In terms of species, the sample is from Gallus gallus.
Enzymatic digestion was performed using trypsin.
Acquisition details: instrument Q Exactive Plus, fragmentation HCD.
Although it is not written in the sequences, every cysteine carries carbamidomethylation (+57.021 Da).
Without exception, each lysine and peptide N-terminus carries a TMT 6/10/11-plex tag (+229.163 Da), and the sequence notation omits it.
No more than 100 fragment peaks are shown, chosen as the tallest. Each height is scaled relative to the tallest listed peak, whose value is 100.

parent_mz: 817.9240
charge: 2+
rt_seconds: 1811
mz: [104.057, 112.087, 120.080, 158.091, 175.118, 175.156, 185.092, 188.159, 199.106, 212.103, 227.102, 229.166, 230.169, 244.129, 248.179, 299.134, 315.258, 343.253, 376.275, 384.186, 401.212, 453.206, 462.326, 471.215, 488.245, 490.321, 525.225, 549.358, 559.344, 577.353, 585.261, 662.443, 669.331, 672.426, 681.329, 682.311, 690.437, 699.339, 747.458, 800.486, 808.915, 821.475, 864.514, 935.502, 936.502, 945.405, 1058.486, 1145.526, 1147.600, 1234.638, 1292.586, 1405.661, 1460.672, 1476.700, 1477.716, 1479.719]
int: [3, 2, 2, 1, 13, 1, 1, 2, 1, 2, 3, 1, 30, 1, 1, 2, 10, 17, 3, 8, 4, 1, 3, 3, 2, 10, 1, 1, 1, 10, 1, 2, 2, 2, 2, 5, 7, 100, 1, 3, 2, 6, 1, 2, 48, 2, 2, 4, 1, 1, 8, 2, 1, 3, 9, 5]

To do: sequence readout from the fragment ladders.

A neutral mass of 1633.833 Da follows from the precursor at m/z 817.9240 with charge 2+.

With water plus a proton (19.018) as the starting point, the y ladder from the C-terminus reads:
y1 175.118: +156.100 = R
y3 401.212: +226.094 = maybe E + P; order not shown
y4 488.245: +87.033 = S
y6 699.339: +211.094 = maybe N + P; order not shown
y8 945.405: +246.066 = maybe D + M; order not shown
y9 1058.486: +113.081 = L/I
y10 1145.526: +87.040 = S
y11 1292.586: +147.060 = F
Step from the last y ion to MH+: 342.25 = L/I with the terminal +229.16

b-ion ladder, read starting at the N-terminus, from a single proton (1.007):
b1 343.253: +342.246 = L/I with the terminal +229.16
b2 490.321: +147.068 = F
b3 577.353: +87.032 = S
b4 690.437: +113.084 = L/I
b5 821.475: +131.038 = M
b6 936.502: +115.027 = D
b8 1147.600: +211.098 = maybe N + P; order not shown
b9 1234.638: +87.038 = S
Remainder from the last b ion to MH+ minus water: 382.19 = an open gap

What the steps support is LFSLMD<211.098>S<226.094>R; they leave the rest open. Mass does not tell L from I, so L stands for either.

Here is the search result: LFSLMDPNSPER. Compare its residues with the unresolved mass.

211.098 Da is PN, whose residues add up to 211.096.
226.094 Da is PE, whose residues add up to 226.095.
The whole peptide comes to 1633.834 Da, against 1633.833 measured.

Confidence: 99%
Assigned peaks: 112.087 -> imm(R-NH3), 120.080 -> imm(F), 158.091 -> y1-NH3, 175.118 -> y1, 185.092 -> internal SP, 199.106 -> internal PE-CO, 212.103 -> internal PN, 227.102 -> internal PE, 230.169 -> tag ion, 299.134 -> internal PNS, 315.258 -> a1, 343.253 -> b1, 384.186 -> y3-NH3, 401.212 -> y3, 462.326 -> a2, 471.215 -> y4-NH3, 488.245 -> y4, 490.321 -> b2, 525.225 -> internal PNSPE, 549.358 -> a3, 559.344 -> b3-H2O, 577.353 -> b3, 585.261 -> y5-NH3, 662.443 -> a4, 672.426 -> b4-H2O, 681.329 -> y6-H2O, 682.311 -> y6-NH3, 690.437 -> b4, 699.339 -> y6, 808.915 -> precursor-H2O^2, 821.475 -> b5, 936.502 -> b6, 945.405 -> y8, 1058.486 -> y9, 1145.526 -> y10, 1147.600 -> b8, 1234.638 -> b9, 1292.586 -> y11